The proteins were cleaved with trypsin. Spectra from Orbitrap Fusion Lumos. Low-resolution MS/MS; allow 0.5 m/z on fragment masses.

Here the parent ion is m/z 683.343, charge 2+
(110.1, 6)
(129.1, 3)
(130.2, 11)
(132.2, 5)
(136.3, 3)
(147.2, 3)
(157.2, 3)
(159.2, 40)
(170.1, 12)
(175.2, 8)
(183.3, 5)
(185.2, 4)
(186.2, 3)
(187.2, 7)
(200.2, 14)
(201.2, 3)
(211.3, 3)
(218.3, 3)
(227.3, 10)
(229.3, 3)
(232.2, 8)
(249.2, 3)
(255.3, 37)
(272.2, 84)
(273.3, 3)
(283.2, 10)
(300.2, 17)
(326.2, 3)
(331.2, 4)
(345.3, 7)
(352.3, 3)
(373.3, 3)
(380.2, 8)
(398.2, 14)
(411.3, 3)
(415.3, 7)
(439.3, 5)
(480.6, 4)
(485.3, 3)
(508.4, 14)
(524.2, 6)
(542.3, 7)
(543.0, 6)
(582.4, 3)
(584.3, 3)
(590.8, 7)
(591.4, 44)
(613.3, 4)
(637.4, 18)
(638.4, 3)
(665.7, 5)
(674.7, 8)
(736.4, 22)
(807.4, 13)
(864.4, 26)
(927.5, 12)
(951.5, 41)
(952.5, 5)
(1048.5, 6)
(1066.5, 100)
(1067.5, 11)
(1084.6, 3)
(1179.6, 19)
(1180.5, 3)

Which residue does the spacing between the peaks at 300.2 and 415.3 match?
The gap comes to 115.1. The residue that fits is aspartate (D), residue mass 115.0.

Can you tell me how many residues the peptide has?
12 residues long.

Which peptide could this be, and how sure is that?
WLDSGAVEYLGR (99%)

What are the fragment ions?
y1-H2O 157.2, y1 175.2, y2 232.2, a2 272.2, b2 300.2, y3 345.3, b3-NH3 398.2, b3 415.3, b4-NH3 485.3, y4 508.4, b5-NH3 542.3, y5 637.4, y5 M+1 638.4, y6 736.4, y7 807.4, y8 864.4, y9 951.5, y9 M+1 952.5, y10-H2O 1048.5, y10 1066.5, y10 M+1 1067.5, y11 1179.6, y11 M+1 1180.5

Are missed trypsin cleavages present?
No, none.